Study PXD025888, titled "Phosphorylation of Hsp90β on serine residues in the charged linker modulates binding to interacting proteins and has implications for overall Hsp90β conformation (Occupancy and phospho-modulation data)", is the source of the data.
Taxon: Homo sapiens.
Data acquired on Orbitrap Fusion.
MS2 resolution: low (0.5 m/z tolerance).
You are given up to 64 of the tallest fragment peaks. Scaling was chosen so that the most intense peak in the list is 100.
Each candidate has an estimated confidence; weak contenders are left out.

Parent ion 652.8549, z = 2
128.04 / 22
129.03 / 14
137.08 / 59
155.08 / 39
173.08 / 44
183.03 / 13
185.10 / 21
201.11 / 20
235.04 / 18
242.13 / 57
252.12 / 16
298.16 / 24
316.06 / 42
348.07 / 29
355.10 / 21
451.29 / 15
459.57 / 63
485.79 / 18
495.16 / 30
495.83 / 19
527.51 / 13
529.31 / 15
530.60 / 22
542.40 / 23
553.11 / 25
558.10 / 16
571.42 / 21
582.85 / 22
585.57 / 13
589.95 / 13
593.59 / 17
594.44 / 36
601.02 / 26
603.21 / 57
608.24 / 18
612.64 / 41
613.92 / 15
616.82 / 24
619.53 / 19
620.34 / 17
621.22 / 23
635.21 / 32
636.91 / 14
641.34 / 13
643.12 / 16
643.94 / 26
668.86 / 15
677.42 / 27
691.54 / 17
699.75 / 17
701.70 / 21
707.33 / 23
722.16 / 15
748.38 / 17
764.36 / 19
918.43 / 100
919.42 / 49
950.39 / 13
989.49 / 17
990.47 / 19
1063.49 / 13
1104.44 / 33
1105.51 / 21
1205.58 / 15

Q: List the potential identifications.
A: VTDAPNK(+8.01)SEISK(+8.01) [99%]

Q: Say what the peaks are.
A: y8 (918.43), y8^2 (459.57), y1-H2O (137.08), y2 (242.13), y11^2 (603.21), y8 13C (919.42), a2 (173.08), b3 (316.06), y1 (155.08), y10 (1104.44), parent-H2O^2 (643.94), b3-H2O (298.16), y6 (707.33), y3 (355.10), y10 13C (1105.51), b2 (201.11), y9 (989.49), y11 (1205.58), b10 (1063.49), b2-H2O (183.03), b9 (950.39)

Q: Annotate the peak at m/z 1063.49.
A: The peak at m/z 1063.49 comes from b10, that is, the first 10 residues (VTDAPNKSEI), charge 1+.